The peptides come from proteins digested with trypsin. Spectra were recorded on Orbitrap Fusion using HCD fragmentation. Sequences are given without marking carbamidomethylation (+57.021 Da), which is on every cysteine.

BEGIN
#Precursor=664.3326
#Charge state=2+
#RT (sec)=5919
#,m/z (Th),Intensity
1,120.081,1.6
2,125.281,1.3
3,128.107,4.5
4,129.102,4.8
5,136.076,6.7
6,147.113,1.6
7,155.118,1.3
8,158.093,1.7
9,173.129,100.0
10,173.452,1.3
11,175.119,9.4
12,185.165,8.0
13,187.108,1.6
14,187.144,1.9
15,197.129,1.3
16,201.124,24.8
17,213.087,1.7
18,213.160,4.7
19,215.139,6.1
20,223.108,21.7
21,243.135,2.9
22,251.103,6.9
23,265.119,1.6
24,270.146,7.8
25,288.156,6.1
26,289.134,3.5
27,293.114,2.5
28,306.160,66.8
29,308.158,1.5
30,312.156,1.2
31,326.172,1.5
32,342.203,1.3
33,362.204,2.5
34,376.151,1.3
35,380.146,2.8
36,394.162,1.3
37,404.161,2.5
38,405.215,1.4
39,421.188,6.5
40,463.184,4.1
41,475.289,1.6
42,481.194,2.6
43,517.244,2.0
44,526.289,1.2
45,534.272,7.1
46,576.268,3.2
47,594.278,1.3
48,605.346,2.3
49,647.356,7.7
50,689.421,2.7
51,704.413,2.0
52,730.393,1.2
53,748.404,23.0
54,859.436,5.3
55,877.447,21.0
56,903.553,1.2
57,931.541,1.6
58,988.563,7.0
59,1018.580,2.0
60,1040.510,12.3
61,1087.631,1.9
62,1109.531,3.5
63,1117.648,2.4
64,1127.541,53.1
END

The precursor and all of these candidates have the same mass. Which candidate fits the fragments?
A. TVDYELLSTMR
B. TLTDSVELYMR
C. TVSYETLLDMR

C
Counting the matched b and y ions gives 4 for A, 4 for B and 11 for C.

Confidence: firm, 99%
Interpreted peaks: {"175.119": "y1", "306.160": "y2", "421.188": "y3", "534.272": "y4", "647.356": "y5", "748.404": "y6", "877.447": "y7", "1040.510": "y8", "1127.541": "y9", "201.124": "b2", "288.156": "b3", "158.093": "y1-NH3", "289.134": "y2-NH3", "404.161": "y3-NH3", "517.244": "y4-NH3", "730.393": "y6-H2O", "859.436": "y7-H2O", "1109.531": "y9-H2O", "270.146": "b3-H2O", "173.129": "a2", "187.108": "VS internal", "187.144": "TL-CO internal", "197.129": "TL-H2O internal", "215.139": "TL internal", "223.108": "SY-CO internal", "251.103": "SY internal", "265.119": "YE-CO internal", "293.114": "YE internal", "342.203": "LLD internal", "376.151": "YET-H2O internal", "380.146": "SYE internal", "394.162": "YET internal", "481.194": "SYET internal", "136.076": "imm(Y)"}